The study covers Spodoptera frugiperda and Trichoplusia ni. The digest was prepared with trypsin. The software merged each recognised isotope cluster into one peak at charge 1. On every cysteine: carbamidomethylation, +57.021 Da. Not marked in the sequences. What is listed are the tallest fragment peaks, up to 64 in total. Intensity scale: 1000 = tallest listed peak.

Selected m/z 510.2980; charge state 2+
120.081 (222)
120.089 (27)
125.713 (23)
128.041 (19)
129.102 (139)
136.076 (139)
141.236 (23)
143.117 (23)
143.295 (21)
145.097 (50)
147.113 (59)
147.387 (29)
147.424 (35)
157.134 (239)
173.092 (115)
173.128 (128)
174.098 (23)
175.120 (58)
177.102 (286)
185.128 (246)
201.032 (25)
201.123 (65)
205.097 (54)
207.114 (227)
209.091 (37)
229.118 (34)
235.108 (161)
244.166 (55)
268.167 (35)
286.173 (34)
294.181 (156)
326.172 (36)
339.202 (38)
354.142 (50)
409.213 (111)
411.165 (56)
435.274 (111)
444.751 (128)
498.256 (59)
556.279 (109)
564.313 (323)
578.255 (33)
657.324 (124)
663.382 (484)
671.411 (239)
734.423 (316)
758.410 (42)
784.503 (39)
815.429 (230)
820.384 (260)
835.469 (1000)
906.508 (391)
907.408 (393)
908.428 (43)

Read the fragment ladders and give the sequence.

Converting the precursor at m/z 510.2980 (2+) to neutral mass gives 1018.581 Da.

Reading the y ions from the C-terminus, with water plus a proton (19.018) as the start:
y1 175.120: +156.102 = R
y3 435.274: +260.154 = maybe F + L/I; order not shown
y4 564.313: +129.039 = E
y5 663.382: +99.069 = V
y6 734.423: +71.041 = A
y7 835.469: +101.046 = T
y8 906.508: +71.039 = A
Beyond the last y ion, up to the whole peptide (MH+): 113.08 = L/I

b series, reading in from the N-terminus, initial value a proton (1.007):
b2 185.128: +184.121 = maybe A + L/I; order not shown
b3 286.173: +101.045 = T

The steps fix LATAVE{260.154}R, where a mass stands for residues that they leave open. Leu and Ile weigh the same, so both are written L.

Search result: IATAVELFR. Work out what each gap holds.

260.154 = LF (calculated 260.152)
Calculated mass 1018.581 Da; observed 1018.581 Da.

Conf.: 0.99
Assigned peaks:
* 835.47 = y7
* 663.38 = y5
* 906.51 = y8
* 564.31 = y4
* 734.42 = y6
* 185.13 = b2
* 157.13 = a2
* 120.08 = F immonium
* 444.75 = y8-18^2
* 173.09 = internal AT
* 435.27 = y3
* 201.12 = internal VE-28
* 175.12 = y1
* 145.10 = internal AT-28
* 339.20 = b4-18
* 268.17 = b3-18
* 286.17 = b3
* 229.12 = internal VE